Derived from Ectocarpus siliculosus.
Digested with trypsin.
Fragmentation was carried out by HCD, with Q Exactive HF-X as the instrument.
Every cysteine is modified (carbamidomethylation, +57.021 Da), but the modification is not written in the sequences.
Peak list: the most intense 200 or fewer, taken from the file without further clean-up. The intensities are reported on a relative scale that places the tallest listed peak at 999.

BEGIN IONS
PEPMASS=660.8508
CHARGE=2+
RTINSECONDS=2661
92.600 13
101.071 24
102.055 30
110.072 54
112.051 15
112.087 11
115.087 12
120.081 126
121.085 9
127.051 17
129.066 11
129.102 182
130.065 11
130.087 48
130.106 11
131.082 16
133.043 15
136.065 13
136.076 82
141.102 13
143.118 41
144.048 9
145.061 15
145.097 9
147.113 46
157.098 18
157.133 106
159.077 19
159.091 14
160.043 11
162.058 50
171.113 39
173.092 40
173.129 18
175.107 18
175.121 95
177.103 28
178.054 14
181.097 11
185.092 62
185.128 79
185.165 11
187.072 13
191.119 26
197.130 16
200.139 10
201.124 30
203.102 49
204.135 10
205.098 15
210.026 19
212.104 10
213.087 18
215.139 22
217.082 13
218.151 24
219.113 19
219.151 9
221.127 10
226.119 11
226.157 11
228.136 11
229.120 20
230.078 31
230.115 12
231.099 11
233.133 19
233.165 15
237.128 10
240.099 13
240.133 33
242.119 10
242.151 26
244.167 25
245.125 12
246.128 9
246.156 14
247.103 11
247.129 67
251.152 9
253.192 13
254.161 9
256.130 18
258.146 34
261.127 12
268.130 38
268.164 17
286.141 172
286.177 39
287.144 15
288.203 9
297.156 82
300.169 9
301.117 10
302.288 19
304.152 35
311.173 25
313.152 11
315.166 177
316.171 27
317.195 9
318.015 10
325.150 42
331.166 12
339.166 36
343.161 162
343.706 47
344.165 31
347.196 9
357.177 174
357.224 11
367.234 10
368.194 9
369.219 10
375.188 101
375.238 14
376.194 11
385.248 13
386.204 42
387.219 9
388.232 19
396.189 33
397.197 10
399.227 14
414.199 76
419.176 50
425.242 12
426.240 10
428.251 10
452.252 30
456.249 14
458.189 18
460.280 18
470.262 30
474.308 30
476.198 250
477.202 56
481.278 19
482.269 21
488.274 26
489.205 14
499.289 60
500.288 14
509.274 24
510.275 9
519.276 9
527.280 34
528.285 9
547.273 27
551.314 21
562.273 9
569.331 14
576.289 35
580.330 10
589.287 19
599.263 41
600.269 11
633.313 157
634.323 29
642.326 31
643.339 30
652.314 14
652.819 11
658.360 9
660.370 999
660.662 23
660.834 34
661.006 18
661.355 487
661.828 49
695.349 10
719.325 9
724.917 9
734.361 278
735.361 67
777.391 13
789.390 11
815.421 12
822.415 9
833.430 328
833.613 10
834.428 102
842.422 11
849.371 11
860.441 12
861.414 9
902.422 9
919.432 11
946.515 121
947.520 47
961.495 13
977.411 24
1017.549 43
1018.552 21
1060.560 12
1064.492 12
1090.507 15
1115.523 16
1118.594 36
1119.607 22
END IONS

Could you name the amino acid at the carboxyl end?
R (arginine).

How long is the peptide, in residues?
Its length is 14 residues.

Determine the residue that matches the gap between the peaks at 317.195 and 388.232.
Gap of 71.037 observed, consistent with residue mass 71.037 for alanine (A).

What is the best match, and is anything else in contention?
#1 TTTAIVTGGMAAAR (0.99)

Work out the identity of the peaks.
175.12 (y1), 246.16 (y2), 317.20 (y3), 388.23 (y4), 519.28 (y5), 576.29 (y6), 633.31 (y7), 734.36 (y8), 833.43 (y9), 946.52 (y10), 1017.55 (y11), 509.27 (y11 2+), 1118.59 (y12), 203.10 (b2), 304.15 (b3), 375.19 (b4), 488.27 (b5), 300.17 (y3-NH3), 815.42 (y9-H2O), 185.09 (b2-H2O), 286.14 (b3-H2O), 357.18 (b4-H2O), 470.26 (b5-H2O), 569.33 (b6-H2O), 175.11 (a2), 240.13 (VTG-H2O internal), 258.15 (VTG internal), 268.16 (TAI-H2O internal), 286.18 (TAI internal), 315.17 (VTGG internal), 112.09 (immonium R-NH3), 287.14 (b3-H2O isotope), 316.17 (VTGG internal isotope), 376.19 (b4 isotope), 735.36 (y8 isotope), 834.43 (y9 isotope), 947.52 (y10 isotope), 1018.55 (y11 isotope), 1119.61 (y12 isotope)